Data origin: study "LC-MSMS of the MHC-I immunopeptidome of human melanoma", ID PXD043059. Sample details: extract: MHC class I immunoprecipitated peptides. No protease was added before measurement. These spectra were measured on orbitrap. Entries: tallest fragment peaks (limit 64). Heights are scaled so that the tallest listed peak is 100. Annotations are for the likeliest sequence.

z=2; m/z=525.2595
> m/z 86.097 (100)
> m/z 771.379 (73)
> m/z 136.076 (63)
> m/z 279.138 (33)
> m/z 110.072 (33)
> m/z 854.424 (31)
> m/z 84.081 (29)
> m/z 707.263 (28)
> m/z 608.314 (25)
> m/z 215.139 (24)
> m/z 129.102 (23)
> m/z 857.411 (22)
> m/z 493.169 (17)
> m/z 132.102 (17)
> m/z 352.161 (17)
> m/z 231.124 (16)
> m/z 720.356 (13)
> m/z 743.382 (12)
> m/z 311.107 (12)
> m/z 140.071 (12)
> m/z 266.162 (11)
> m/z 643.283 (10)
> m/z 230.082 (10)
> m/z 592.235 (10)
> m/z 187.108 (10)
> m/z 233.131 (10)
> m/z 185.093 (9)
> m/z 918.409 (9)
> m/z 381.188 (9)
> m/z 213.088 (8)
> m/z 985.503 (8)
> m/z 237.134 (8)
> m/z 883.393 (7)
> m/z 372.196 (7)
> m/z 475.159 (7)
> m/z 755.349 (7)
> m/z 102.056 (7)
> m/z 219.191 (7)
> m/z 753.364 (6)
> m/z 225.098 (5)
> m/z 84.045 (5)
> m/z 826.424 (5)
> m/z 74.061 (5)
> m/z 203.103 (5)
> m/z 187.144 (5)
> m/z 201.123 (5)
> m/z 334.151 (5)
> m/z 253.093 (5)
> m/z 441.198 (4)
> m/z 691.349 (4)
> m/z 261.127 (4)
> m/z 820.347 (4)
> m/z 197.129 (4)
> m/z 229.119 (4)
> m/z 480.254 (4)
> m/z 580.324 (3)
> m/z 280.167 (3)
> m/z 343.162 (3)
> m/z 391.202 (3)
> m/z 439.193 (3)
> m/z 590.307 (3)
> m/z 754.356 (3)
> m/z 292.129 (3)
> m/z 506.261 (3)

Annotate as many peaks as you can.
ion	m/z
y1 +L	132.102
y2 +M(ox)	279.138
b2 +KH	266.162
b3 +D	381.188
b4 +V	480.254
b6 +GA	608.314
b7 +Y	771.379
b8 +M(ox)	918.409
y2-CH4SO	215.139
y2-H2O	261.127
y5-CH4SO	506.261
y7-CH4SO	720.356
y8-CH4SO	857.411
b6-H2O	590.307
b7-H2O	753.364
b7-NH3	754.356
a6	580.324
a7	743.382
int HD-CO	225.098
int HD	253.093
int GAY	292.129
int YM(ox)	311.107
int DVGA	343.162
int HDV	352.161
immonium K-NH3	84.081
immonium L/I	86.097
immonium H	110.072
immonium Y	136.076

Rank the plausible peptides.
1) KHDVGAYM(ox)L, 0.99

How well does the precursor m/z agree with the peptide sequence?
The calculated m/z equals 525.2579; accordingly, the error equals +3.1 ppm.